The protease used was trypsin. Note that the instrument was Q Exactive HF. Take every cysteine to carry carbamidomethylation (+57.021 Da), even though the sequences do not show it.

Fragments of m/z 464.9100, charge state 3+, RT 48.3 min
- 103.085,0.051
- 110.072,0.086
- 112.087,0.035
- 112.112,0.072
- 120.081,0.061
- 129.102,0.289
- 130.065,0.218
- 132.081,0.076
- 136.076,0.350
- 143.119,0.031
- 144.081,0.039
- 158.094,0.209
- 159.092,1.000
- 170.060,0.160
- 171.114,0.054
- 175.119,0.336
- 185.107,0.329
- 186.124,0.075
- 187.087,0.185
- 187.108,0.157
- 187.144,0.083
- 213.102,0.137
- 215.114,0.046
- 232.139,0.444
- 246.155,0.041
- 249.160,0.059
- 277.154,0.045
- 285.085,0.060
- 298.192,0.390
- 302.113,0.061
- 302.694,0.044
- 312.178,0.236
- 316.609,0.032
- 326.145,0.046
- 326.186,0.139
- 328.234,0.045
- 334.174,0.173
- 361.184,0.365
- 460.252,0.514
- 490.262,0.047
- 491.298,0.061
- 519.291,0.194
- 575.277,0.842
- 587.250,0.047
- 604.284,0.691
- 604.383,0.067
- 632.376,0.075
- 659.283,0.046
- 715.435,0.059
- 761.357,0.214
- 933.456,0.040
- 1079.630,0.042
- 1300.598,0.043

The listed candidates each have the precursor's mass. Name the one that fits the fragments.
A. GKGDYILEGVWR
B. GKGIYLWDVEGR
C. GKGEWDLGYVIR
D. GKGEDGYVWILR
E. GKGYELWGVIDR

The answer is B. b and y ions matched in the spectrum: 3 for A, 9 for B, 2 for C, 2 for D and 2 for E.

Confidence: 90%
Peaks accounted for:
ion	m/z
Imm-R-NH3	112.087
Imm-Y	136.076
internal-GI-CO	143.119
y1-NH3	158.094
Imm-W	159.092
internal-GI	171.114
y1	175.119
b2	186.124
y2-NH3	215.114
y2	232.139
internal-IY-CO	249.160
internal-IY	277.154
internal-WD	302.113
internal-GIY	334.174
y3	361.184
y4	460.252
a5	491.298
b5	519.291
y5	575.277
a6	604.383
b6	632.376
y6	761.357